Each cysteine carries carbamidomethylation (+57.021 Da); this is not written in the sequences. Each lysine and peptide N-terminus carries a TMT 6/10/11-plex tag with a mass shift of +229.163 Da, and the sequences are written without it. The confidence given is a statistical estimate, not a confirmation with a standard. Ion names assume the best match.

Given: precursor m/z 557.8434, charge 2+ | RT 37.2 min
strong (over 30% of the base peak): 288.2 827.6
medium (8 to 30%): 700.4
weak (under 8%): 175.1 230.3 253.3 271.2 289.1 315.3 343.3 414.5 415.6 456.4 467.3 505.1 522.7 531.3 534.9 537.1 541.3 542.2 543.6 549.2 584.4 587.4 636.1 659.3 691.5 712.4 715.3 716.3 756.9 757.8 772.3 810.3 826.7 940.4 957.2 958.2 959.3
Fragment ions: y1 175.1 | y2 288.2 | b1 343.3 | b2 456.4 | b3 584.4 | b4 712.4 | b5 827.6 | y2-NH3 271.2
First choice: ILQQDIR
Confidence: almost certain, 98%
Lower-ranked matches: nothing close
Mods: only the fixed ones
Calculated monoisotopic mass: 1113.6709 Da
Mass error: +1.2 ppm
Matched intensity: 68%
Cleavages seen: 6 of 6
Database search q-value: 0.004
From protein: Protein Wnt-6 (WNT6, Q9Y6F9)
Measured neutral mass: 1113.672 Da

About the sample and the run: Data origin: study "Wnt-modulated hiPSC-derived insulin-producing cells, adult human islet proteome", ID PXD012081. Sample from Homo sapiens. Sample conditions: run type: fraction series; material: hiPSC-derived pancreatic endocrine cells and adult pancreatic islets (mixed in TMT pool); extract: basic pH reversed-phase peptide fraction. For digestion, trypsin was used. Spectra from Orbitrap Fusion, fragmentation method CID. Fragment masses are of low resolution, good to about 0.5 m/z.